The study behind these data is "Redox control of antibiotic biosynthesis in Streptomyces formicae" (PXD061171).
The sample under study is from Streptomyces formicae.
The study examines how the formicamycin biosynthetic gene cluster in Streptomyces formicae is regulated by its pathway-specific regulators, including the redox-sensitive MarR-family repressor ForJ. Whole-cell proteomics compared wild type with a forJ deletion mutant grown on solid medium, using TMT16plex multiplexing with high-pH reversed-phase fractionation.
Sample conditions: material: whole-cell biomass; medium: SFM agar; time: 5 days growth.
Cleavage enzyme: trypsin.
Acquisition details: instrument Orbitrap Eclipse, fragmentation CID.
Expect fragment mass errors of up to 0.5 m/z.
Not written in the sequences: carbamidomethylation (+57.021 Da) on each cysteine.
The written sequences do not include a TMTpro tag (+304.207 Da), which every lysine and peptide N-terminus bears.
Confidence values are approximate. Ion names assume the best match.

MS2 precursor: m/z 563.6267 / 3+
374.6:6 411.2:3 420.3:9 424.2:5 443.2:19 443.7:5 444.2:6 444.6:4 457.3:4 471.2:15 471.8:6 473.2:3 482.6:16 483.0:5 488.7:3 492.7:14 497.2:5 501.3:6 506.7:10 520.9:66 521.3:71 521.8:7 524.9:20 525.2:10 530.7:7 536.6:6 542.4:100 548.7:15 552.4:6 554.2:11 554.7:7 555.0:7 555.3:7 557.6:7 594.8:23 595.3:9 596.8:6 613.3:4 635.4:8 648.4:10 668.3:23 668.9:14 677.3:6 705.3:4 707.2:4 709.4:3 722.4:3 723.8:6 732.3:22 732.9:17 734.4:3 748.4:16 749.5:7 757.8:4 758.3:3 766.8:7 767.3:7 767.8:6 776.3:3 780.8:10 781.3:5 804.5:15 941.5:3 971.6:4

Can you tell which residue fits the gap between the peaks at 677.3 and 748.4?
Taking the difference yields 71.1, in agreement with alanine (A), residue mass 71.0.

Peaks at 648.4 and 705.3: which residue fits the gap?
Measured gap 56.9 versus residue mass 57.0: a match to glycine (G).

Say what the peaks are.
y5 (473.2), y7 (677.3), y8 (748.4), y9²⁺ (443.2), y10²⁺ (492.7), y11²⁺ (521.3), y13²⁺ (635.4), b1 (420.3), b3 (648.4), b4 (705.3), b5 (804.5), b6 (941.5), b6²⁺ (471.2), b7²⁺ (506.7), y8 iso1 (749.5)

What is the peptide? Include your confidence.
DVEGVHAM(+15.99)GGGLAR, probability 0.99

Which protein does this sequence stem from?
Alkaline shock protein 23 (KY5_1753c, A0A291Q4V4), residues 57 to 70.

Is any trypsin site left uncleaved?
There are none.

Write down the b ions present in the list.
b1, b3, b4, b5, b6 and b7.